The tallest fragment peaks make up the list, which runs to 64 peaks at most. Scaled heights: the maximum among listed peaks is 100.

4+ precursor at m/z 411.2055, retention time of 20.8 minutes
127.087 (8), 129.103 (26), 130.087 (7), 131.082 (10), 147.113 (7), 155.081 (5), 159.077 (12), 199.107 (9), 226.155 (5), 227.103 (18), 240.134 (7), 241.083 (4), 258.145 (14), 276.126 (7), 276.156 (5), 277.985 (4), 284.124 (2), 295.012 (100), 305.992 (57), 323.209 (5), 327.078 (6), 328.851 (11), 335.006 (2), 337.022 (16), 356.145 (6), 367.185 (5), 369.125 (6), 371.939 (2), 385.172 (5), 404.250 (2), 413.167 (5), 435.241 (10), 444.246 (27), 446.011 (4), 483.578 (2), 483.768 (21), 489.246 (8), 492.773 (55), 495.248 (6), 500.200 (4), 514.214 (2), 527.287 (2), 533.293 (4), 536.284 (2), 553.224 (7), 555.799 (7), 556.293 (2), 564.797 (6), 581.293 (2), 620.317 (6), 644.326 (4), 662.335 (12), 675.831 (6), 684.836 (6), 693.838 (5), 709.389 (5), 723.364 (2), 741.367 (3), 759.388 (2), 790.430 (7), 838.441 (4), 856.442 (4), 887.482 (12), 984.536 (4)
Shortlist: {"TGPEEGSPPKEEKEK": "firm"}
PTMs: none
Chemical formula: C69H112N18O28
Theoretical neutral mass: 1640.7893 Da
Precursor mass error: +2.2 ppm
Cleavages seen: 13 of 14
Peak labels: GP-CO internal (127.09), y1-H2O (129.10), y1-NH3 (130.09), a2 (131.08), y1 (147.11), GP internal (155.08), b2 (159.08), PE-CO internal (199.11), PK internal (226.16), PE internal (227.10), y2-H2O (258.15), y2 (276.16), GPE internal (284.12), PPK internal (323.21), y8^3 (328.85), PEE internal (356.15), b4 (385.17), y3 (404.25), GPEE internal (413.17), y7-H2O^2 (435.24), y7^2 (444.25), y8-H2O^2 (483.77), y8^2 (492.77), y13^3 (495.25), PEEGS internal (500.20), b5 (514.21), y9-H2O^2 (527.29), y4 (533.29), y9^2 (536.28), b6-H2O (553.22), y10-H2O^2 (555.80), y10^2 (564.80), PPKEE internal (581.29), y11-H2O^2 (620.32), y5-H2O (644.33), y5 (662.34), y12-H2O^2 (684.84), y12^2 (693.84), PPKEEK internal (709.39), y6 (790.43), y7 (887.48), y8 (984.54)

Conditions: The biological material was derived from Homo sapiens. Fragmented using HCD.